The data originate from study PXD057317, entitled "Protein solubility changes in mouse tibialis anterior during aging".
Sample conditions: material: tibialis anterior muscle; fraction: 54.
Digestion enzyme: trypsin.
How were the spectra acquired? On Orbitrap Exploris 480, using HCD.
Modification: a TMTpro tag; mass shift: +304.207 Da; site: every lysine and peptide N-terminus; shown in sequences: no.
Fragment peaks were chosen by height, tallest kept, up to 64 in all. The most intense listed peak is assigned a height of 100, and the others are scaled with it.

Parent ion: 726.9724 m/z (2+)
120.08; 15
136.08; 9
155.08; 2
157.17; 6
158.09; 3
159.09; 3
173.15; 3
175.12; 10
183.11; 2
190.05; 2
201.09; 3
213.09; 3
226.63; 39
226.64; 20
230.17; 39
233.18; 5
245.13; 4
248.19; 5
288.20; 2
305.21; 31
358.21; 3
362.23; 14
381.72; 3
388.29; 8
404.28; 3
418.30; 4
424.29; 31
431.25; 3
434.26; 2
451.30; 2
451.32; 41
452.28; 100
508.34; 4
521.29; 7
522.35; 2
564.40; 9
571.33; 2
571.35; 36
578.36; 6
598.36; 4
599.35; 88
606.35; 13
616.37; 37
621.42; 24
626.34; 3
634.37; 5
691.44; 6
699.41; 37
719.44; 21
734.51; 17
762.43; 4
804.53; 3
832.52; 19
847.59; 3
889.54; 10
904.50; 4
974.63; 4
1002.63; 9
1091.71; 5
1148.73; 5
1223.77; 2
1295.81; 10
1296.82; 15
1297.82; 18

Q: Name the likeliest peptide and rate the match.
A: GPFLLGIK, almost certain

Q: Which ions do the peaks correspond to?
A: y1 = 451.32, y2 = 564.40, y3 = 621.42, y4 = 734.51, y5 = 847.59, y7 = 1091.71, b1 = 362.23, b3 = 606.35, b4 = 719.44, b5 = 832.52, b6 = 889.54, b7 = 1002.63, a3 = 578.36, a4 = 691.44, a5 = 804.53, a7 = 974.63, PFL internal = 358.21, immonium F = 120.08, tag ion = 305.21

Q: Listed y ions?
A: y1, y2, y3, y4, y5 and y7.

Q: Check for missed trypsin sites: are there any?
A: None were missed.

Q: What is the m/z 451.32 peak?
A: The signal at m/z 451.32 is annotated y1: the last residue (K), charge 1+.

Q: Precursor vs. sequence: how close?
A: Expected m/z 726.9753; deviation -4.0 ppm.